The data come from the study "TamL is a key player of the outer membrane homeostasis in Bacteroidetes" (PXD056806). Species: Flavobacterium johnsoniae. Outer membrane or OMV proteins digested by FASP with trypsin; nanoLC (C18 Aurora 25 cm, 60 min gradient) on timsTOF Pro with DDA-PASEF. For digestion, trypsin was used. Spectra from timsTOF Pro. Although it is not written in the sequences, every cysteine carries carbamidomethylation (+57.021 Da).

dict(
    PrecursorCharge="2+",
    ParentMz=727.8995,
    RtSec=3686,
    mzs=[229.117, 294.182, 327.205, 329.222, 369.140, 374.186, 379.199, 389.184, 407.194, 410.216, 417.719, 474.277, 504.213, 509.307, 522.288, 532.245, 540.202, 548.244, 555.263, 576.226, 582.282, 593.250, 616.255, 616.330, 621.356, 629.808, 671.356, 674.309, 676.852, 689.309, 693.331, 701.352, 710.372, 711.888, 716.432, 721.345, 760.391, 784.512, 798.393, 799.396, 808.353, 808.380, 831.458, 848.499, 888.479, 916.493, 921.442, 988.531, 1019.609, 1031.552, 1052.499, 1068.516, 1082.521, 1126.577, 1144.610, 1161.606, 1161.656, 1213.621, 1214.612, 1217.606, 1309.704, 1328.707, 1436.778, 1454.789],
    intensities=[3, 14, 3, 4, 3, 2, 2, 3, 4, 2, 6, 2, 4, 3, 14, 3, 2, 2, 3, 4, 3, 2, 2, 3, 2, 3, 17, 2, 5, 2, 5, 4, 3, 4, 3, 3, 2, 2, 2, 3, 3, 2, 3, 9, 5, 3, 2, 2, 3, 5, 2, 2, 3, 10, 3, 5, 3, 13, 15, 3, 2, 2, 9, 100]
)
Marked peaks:
* 294.18 = y2
* 327.21 = int(NIV)
* 329.22 = b3
* 379.20 = int(KSY)
* 417.72 = b7++
* 474.28 = b4-H2O
* 522.29 = y4
* 621.36 = y5
* 671.36 = y11++
* 716.43 = y6-H2O
* 721.35 = b6
* 831.46 = y7-NH3
* 848.50 = y7
* 916.49 = b8-NH3
* 1126.58 = y9
* 1144.61 = b10-NH3
* 1161.61 = b10
* 1213.62 = y10
* 1454.79 = parent
Assignment: IKSYDNIVIDFK, probability 99%
Elemental formula: C68H107N15O20; Calculated mass: 1453.7817 Da; Error: +1.9 ppm; Intensity explained: 59%; Bond coverage: 8 of 11; Residues the ladder does not order: Y4-D5, I9-D10, F11-K12